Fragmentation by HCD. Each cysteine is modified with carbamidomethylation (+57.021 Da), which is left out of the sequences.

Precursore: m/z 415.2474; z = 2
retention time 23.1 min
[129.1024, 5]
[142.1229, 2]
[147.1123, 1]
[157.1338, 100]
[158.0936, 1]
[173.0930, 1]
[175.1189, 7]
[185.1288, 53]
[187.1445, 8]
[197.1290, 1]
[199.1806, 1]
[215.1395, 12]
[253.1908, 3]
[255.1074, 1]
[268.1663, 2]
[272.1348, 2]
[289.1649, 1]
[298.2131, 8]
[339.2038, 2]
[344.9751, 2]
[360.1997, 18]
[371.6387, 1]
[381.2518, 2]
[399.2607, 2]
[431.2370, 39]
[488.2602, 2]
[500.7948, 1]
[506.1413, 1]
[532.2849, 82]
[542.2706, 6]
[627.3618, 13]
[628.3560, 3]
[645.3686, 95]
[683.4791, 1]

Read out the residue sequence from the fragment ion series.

Precursor (2+) at m/z 415.2474: neutral mass 828.480 Da.

y ions in order from the C-terminus, measured from water plus a proton (19.018):
y1 175.1189: +156.1011 = R
y2 289.1649: +114.0460 = N
y3 360.1997: +71.0348 = A
y4 431.2370: +71.0373 = A
y5 532.2849: +101.0479 = T
y6 645.3686: +113.0837 = L/I
From the last y ion up to MH+: 184.12 = a gap, perhaps A + L/I

b series read N-terminus first; origin at a proton (1.007):
b2 185.1288: +184.1215 = a gap, perhaps A + L/I
b3 298.2131: +113.0843 = L/I
b4 399.2607: +101.0476 = T

Sequence with mass gaps: {184.1215}LTAANR. Mass does not tell L from I, so L stands for either.

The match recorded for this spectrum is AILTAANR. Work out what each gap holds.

AI accounts for the 184.1215 gap (calc. 184.121).
Its calculated mass is 828.482 Da, and the precursor gives 828.480.

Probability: 99%
Peak identities:
  157.1338 a2
  158.0936 y1-NH3
  173.0930 int(TA)
  175.1189 y1
  185.1288 b2
  187.1445 int(LT-CO)
  197.1290 int(LT-H2O)
  215.1395 int(LT)
  272.1348 y2-NH3
  289.1649 y2
  298.2131 b3
  360.1997 y3
  381.2518 b4-H2O
  399.2607 b4
  431.2370 y4
  532.2849 y5
  627.3618 y6-H2O
  645.3686 y6